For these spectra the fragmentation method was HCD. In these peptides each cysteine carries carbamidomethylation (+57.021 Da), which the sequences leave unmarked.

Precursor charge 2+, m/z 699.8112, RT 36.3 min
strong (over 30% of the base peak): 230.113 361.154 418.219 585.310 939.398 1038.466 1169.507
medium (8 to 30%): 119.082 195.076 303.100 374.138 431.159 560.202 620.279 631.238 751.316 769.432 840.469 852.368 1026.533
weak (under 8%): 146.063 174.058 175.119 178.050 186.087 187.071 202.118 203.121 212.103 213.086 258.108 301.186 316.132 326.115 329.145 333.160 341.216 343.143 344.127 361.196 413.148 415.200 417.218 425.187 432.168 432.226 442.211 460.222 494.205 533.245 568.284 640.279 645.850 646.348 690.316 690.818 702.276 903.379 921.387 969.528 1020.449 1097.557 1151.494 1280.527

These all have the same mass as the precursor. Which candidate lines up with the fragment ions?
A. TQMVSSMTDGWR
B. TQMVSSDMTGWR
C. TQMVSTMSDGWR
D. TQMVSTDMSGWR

The peptide is TQMVSTMSDGWR (C). The counts of b and y ions that match are 11 for A, 10 for B, 13 for C and 11 for D.

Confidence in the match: almost certain, 99%
Annotation:
175.119 → y1
202.118 → a2
212.103 → b2-H2O
213.086 → b2-NH3
230.113 → b2
333.160 → a3
343.143 → b3-H2O
344.127 → b3-NH3
361.154 → b3
361.196 → y2
418.219 → y3
432.226 → a4
442.211 → b4-H2O
460.222 → b4
533.245 → y4
620.279 → y5
640.279 → y11-H2O^2
751.316 → y6
852.368 → y7
921.387 → y8-H2O
939.398 → y8
1020.449 → y9-H2O
1038.466 → y9
1151.494 → y10-H2O
1169.507 → y10
1280.527 → y11-NH3